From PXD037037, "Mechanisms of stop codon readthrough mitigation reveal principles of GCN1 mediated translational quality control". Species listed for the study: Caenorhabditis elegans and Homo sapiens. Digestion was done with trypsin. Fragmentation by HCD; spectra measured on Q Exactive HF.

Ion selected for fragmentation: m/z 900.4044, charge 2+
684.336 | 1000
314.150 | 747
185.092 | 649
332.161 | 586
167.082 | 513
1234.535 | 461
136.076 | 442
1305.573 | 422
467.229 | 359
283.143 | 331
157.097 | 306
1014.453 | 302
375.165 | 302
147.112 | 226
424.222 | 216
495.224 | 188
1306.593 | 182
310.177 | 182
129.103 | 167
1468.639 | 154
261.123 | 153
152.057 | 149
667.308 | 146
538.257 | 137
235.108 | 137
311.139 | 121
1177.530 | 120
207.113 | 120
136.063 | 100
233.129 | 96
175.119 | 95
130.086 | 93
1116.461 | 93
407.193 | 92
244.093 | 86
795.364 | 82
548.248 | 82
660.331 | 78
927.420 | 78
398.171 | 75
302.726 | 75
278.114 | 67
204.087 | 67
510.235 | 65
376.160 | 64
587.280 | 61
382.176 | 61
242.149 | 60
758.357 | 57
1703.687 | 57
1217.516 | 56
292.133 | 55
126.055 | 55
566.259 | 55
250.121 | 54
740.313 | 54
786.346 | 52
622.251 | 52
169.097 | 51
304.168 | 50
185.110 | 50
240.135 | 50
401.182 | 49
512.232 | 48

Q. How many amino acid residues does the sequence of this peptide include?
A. It contains 15 residues.

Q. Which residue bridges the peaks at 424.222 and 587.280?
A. That is a gap of 163.058, so it matches tyrosine (Y) (residue mass 163.063).

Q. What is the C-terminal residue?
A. Residue: lysine (K).

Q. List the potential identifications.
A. PSFYAGYSNEPYNYK (confidence 0.99)

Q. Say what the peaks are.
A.
129.103 → y1-H2O
130.086 → y1-NH3
136.076 → Imm-Y
147.112 → y1
157.097 → a2
167.082 → b2-H2O
185.092 → b2
207.113 → int. SF-CO
233.129 → int. PY-CO
235.108 → int. SF
244.093 → int. NE
250.121 → int. YN-CO
261.123 → int. PY
278.114 → int. YN
283.143 → int. FY-CO
304.168 → a3
310.177 → y2
311.139 → int. FY
314.150 → b3-H2O
332.161 → b3
375.165 → int. PYN
382.176 → int. FYA
398.171 → int. SFY
407.193 → y3-NH3
424.222 → y3
467.229 → a4
495.224 → b4
548.248 → b5-H2O
566.259 → b5
587.280 → y4
667.308 → y5-NH3
684.336 → y5
758.357 → a7
786.346 → b7
795.364 → y6-H2O
927.420 → y7
1014.453 → y8
1116.461 → b10
1217.516 → y10-NH3
1234.535 → y10
1305.573 → y11
1468.639 → y12